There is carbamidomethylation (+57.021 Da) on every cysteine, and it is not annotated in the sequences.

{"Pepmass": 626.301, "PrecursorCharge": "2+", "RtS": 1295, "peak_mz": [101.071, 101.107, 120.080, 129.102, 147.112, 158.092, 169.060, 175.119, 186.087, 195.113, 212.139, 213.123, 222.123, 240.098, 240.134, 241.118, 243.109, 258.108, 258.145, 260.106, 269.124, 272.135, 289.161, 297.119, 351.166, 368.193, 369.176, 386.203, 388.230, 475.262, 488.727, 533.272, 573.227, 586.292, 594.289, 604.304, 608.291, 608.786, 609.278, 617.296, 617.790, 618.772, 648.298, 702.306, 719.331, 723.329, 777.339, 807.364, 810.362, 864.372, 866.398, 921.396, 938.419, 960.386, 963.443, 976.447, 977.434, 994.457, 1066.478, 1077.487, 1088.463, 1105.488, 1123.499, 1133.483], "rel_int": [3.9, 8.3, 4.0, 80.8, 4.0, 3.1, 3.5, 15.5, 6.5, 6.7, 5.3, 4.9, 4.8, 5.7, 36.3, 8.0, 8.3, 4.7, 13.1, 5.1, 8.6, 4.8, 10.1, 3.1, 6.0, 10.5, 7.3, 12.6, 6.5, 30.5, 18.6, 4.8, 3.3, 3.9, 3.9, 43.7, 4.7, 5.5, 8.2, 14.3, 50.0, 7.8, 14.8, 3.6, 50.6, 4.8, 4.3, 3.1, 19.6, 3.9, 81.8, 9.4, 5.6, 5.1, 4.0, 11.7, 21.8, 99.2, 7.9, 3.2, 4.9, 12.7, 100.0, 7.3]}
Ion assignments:
| m/z | ion |
|---|---|
| 101.07 | immonium Q |
| 101.11 | a1 |
| 120.08 | immonium F |
| 158.09 | y1-NH3 |
| 175.12 | y1 |
| 240.10 | internal EQ-H2O |
| 240.13 | b2-H2O |
| 241.12 | b2-NH3 |
| 258.11 | internal EQ |
| 258.15 | b2 |
| 272.14 | y2-NH3 |
| 289.16 | y2 |
| 351.17 | y6-H2O++ |
| 368.19 | b3-H2O |
| 369.18 | b3-NH3 |
| 386.20 | b3 |
| 388.23 | y3 |
| 475.26 | y4 |
| 488.73 | y8-H2O++ |
| 533.27 | b4 |
| 586.29 | y5-H2O |
| 604.30 | y5 |
| 617.30 | precursor-H2O++ |
| 617.79 | precursor-NH3++ |
| 648.30 | b5 |
| 702.31 | y6-NH3 |
| 719.33 | y6 |
| 777.34 | b6 |
| 864.37 | b7 |
| 866.40 | y7 |
| 963.44 | b8 |
| 976.45 | y8-H2O |
| 977.43 | y8-NH3 |
| 994.46 | y8 |
| 1077.49 | b9 |
| 1105.49 | y9-H2O |
| 1123.50 | y9 |
Proposed peptide: KEQFDESVNR
Match confidence: 0.99
Monoisotopic mass: 1250.5891 Da; Explained intensity: 75%; Cleavages seen: 9 of 9; Observed mass: 1250.587 Da; Order taken from the database: none
Apparently also in the isolation window: ANGAQSEDNFAK/2 at m/z 626.28, with y1 147.11, b2 186.09, b3 243.11, y5 594.29, y6 723.33, y7 810.36, y8 938.42, y10 1066.48

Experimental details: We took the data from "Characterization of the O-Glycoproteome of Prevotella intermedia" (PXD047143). Material from Prevotella intermedia ATCC 25611 = DSM 20706 was analysed. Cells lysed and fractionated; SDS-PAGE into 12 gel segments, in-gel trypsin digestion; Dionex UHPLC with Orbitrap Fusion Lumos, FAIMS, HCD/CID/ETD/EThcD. Sample conditions: strain: ATCC 25611. The proteins underwent trypsin digestion. Data were collected on Orbitrap Fusion Lumos.